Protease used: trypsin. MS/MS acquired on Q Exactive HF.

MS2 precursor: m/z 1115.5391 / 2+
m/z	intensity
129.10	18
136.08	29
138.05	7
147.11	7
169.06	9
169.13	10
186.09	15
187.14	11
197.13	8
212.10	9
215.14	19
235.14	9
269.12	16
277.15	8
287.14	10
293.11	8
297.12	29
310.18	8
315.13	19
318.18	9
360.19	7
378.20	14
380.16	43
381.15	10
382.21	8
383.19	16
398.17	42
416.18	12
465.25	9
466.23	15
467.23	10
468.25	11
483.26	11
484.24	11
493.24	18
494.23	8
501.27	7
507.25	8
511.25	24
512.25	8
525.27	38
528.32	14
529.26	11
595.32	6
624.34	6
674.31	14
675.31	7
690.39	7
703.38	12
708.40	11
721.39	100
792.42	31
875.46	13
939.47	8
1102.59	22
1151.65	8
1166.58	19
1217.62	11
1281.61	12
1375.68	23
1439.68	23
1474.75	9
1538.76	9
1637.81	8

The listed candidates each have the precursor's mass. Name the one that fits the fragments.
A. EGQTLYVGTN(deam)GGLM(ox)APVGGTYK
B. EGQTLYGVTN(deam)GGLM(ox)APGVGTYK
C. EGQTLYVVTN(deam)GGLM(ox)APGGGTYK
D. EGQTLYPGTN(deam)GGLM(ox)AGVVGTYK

A fits best. How many b and y ions match? 15 for A, 13 for B, 9 for C and 7 for D.

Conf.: very high
Fragment annotation: 129.10 is y1-18 | 136.08 is immonium Y | 147.11 is y1 | 169.06 is b2-18 | 169.13 is internal-PV-28 | 186.09 is internal-GQ | 187.14 is internal-TL-28 | 197.13 is internal-PV | 215.14 is internal-TL | 277.15 is internal-LY | 287.14 is a3 | 297.12 is b3-18 | 310.18 is y2 | 315.13 is b3 | 360.19 is internal-TLY-18 | 378.20 is internal-TLY | 398.17 is b4-18 | 416.18 is b4 | 468.25 is y4 | 501.27 is a5 | 507.25 is y5-18 | 511.25 is b5-18 | 525.27 is y5 | 529.26 is b5 | 624.34 is y6 | 674.31 is b6-18 | 675.31 is b6-17 | 703.38 is y7-18 | 721.39 is y7 | 792.42 is y8 | 875.46 is y9-64 | 939.47 is y9 | 1102.59 is y12-64 | 1166.58 is y12 | 1217.62 is y13-64 | 1281.61 is y13 | 1375.68 is y15-64 | 1439.68 is y15 | 1474.75 is y16-64 | 1538.76 is y16 | 1637.81 is y17-64